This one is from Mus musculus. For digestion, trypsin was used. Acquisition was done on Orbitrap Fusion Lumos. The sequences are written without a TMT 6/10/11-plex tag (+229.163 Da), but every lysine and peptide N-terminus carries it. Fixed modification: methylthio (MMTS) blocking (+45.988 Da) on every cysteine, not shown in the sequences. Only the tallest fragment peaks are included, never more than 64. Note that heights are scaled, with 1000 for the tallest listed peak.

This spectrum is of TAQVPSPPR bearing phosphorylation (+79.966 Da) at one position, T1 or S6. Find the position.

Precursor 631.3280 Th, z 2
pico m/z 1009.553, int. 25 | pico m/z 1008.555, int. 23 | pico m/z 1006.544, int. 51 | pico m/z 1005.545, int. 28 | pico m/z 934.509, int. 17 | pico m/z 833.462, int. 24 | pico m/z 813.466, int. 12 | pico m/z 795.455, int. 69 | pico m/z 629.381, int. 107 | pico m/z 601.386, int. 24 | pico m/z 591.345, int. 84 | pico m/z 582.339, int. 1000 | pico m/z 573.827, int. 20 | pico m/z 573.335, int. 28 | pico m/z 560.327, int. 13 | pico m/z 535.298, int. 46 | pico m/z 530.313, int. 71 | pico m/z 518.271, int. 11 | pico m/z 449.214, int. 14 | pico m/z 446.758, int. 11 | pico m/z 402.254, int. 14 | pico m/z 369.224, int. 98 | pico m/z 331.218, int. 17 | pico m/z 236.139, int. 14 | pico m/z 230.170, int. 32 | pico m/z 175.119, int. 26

TAQVPS[+79.9663]PPR, with S6 as the site. Modification at S6 explains b1 at 331.218, b3 at 530.313 and b4 at 629.381; modification at T1 does not.

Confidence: very high, 99%
Peak assignments: 175.119: y1 | 230.170: cleaved tag | 331.218: b1 | 369.224: y3 | 402.254: b2 | 530.313: b3 | 535.298: y5-H3PO4 | 582.339: prec-H3PO4++ | 601.386: a4 | 629.381: b4 | 795.455: b6-H3PO4 | 833.462: y8-H3PO4